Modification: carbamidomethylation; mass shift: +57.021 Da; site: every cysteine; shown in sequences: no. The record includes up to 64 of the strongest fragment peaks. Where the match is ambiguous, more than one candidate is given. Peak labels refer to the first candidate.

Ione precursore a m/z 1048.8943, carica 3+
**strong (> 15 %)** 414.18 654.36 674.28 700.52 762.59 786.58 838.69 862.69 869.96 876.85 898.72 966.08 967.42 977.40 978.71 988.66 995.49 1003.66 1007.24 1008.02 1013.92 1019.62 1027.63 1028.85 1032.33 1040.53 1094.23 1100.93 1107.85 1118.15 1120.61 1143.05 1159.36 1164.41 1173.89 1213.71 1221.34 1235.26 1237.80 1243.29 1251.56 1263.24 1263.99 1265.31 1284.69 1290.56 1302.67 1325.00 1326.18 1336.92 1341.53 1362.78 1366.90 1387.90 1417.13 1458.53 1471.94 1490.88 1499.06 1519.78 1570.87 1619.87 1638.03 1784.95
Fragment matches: -
Best hit: unidentified
Measured neutral mass: 3143.661 Da

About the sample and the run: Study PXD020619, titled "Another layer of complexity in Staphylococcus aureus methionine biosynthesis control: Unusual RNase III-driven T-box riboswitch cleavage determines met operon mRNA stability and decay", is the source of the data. Organism: Staphylococcus aureus subsp. aureus str. Newman. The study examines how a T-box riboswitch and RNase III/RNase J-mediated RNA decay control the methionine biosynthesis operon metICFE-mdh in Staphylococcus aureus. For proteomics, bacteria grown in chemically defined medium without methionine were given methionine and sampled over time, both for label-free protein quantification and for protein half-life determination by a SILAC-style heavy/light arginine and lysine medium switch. Sample conditions: strain: Newman; material: cells; medium: chemically defined medium without methionine; treatment: methionine addition after methionine deprivation; dose: 10 mM methionine; time: 240 min after methionine addition; method: Orbitrap Elite, label-free. Proteolytic enzyme: trypsin. Fragmentation by CID. Low-resolution MS/MS; allow 0.5 m/z on fragment masses.